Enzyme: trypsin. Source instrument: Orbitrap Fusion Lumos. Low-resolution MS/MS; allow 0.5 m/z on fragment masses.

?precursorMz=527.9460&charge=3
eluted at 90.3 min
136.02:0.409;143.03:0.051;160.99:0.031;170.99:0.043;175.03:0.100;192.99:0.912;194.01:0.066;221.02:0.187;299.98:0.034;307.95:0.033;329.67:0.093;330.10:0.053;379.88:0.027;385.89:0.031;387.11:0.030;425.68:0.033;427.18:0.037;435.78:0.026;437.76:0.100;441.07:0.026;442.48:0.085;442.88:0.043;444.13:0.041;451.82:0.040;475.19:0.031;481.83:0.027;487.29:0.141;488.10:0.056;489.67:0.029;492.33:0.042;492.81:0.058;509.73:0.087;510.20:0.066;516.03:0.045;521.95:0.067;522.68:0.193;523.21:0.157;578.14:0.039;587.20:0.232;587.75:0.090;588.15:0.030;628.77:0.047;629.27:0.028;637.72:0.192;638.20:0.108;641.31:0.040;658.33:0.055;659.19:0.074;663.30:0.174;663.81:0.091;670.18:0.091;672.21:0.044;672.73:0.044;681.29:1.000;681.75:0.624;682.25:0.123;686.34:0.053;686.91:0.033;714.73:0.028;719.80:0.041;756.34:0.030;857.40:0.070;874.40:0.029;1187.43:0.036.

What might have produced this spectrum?
GYSTEAVTDTILRR
How sure: 0.99

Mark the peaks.
136.02  imm. Y
175.03  y(1)
192.99  a(2)
221.02  b(2)
329.67  y(5)^2
437.76  y(7)^2
487.29  y(8)^2
522.68  y(9)^2
587.20  y(10)^2
637.72  y(11)^2
658.33  y(5)
681.29  y(12)^2
874.40  y(7)

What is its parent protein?
Phosphoribulokinase, plasmid (cfxP, P19924), residues 174 to 187.